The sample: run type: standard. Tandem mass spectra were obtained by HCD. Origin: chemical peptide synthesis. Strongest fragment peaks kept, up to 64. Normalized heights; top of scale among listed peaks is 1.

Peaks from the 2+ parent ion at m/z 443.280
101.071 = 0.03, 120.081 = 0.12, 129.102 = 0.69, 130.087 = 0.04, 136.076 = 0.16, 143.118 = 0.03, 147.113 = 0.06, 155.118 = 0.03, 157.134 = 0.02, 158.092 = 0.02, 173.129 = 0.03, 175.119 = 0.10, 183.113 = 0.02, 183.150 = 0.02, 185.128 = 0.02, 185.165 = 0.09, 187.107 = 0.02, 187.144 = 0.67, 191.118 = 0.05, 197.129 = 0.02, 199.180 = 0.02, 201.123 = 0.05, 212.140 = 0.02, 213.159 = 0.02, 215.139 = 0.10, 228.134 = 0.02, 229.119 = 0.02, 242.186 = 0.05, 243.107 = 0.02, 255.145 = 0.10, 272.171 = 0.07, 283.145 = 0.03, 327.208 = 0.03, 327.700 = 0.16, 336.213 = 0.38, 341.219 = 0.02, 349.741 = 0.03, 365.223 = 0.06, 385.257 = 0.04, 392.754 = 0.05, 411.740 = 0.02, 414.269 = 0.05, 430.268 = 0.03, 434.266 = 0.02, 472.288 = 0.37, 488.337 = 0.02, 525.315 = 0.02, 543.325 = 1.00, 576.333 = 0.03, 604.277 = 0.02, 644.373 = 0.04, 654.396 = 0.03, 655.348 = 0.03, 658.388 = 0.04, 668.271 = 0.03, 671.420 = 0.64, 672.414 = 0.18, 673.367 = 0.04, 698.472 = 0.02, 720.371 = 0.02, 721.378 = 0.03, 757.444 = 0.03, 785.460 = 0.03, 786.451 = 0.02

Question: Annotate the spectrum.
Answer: 158.092 is y1-NH3, 173.129 is SL-CO internal, 175.119 is y1, 183.113 is SL-H2O internal, 187.144 is a2, 197.129 is b2-H2O, 201.123 is SL internal, 215.139 is b2, 228.134 is y4-NH3^2+, 242.186 is LK internal, 255.145 is y2-NH3, 272.171 is y2, 327.208 is y6-H2O^2+, 327.700 is y6-NH3^2+, 336.213 is y6^2+, 385.257 is y3, 392.754 is y7^2+, 414.269 is b4, 472.288 is y4, 525.315 is y5-H2O, 543.325 is y5, 654.396 is y6-NH3, 671.420 is y6

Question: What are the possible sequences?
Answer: TLKASLPR, 0.99

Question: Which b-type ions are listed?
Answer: b2 and b4.

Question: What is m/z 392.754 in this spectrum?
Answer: m/z 392.754 represents y7^2+, namely the last 7 residues (LKASLPR), charge 2+.